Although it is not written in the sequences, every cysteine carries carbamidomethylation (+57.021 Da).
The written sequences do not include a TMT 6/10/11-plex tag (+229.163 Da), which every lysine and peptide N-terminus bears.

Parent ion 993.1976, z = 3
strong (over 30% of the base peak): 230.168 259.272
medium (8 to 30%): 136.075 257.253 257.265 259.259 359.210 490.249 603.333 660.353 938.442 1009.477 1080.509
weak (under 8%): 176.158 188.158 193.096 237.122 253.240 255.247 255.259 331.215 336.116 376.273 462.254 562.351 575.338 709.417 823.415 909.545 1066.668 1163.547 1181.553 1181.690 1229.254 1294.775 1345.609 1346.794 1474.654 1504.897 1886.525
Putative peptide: EMIGYDAATYEPLLDKFWK
ID confidence: 99%
Mods: only the fixed ones
Chemical formula: C132[13C]12H216N25[15N]3O37S
Calculated mass: 2976.5916 Da
Bonds covered: 15 of 18
Observed mass: 2976.571 Da
Fragment ions:
imm Y 136.075
cleaved tag 230.168
a1 331.215
internal-GYD 336.116
b1 359.210
y1 376.273
a2 462.254
b2 490.249
y2 562.351
a3 575.338
b3 603.333
b4 660.353
y3 709.417
b5 823.415
b6 938.442
b7 1009.477
y4 1066.668
b8 1080.509
b9-H2O 1163.547
b9 1181.553
y5 1181.690
y6 1294.775

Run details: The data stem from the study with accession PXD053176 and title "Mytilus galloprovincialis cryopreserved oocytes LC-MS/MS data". This sample is of Mytilus galloprovincialis origin. Recorded for this sample: material: oocytes; multiplexed conditions: seawater control, DMSO 1.5 M, ethylene glycol 1.5 M, each cryoprotectant with flash freezing or monitored slow freezing; fraction: 7. The digesting enzyme was trypsin. MS/MS acquired on LTQ Orbitrap Elite.